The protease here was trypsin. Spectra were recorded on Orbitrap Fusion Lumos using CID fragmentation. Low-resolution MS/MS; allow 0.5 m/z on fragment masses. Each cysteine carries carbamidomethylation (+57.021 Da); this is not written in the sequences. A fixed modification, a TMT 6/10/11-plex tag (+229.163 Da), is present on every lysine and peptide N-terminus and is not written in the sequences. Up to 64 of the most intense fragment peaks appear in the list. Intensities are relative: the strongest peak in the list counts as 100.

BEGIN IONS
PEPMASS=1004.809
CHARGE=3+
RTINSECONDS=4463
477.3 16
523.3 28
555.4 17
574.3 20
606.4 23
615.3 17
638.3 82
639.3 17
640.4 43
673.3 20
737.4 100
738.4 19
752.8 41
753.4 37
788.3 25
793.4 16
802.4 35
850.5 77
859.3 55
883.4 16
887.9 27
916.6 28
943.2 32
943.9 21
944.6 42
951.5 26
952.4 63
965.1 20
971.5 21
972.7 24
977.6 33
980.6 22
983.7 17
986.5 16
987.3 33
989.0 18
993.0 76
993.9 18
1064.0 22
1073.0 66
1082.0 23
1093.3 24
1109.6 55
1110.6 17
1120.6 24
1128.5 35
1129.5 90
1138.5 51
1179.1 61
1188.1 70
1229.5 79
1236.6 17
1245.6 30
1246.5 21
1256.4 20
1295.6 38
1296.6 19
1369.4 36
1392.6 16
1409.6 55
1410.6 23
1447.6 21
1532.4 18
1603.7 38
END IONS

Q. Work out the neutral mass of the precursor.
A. By the relation M = (m/z − 1.00728) × 3, M is 3011.405 Da.

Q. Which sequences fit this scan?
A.
1. HTQENCETW(+31.99)GVNGETGTLVDM(+15.99)K	0.90

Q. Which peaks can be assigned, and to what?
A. y2 523.3; y8++ 555.4; b8++ 615.3; y3 638.3; y3 isotope 639.3; y4 737.4; y4 isotope 738.4; b10++ 752.8; b11-H2O++ 793.4; b11++ 802.4; y5 850.5; b12++ 859.3; y14-H2O++ 883.4; b13++ 887.9; y15++ 943.2; b14-NH3++ or b14-H2O++ 943.9; y6 951.5; b14++ 952.4; b17-H2O++ 1073.0; b17++ 1082.0; y8 1109.6; y8 isotope 1110.6; b7 1128.5; b18-H2O++ 1129.5; b18++ 1138.5; b19-H2O++ 1179.1; b19++ 1188.1; b8 1229.5; b20-H2O++ 1236.6; b20++ 1245.6; y10 1295.6; y10 isotope 1296.6; y11-NH3 1392.6; y11 1409.6; y11 isotope 1410.6; b9 1447.6; b11 1603.7

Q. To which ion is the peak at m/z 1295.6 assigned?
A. Ion: y10. m/z: 1295.6. Corresponds to the last 10 residues (GETGTLVDMK), charge 1+.

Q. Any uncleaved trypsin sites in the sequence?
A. None were missed.

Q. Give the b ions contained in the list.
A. b7, b8, b9, b10, b11, b12, b13, b14, b17, b18, b19 and b20.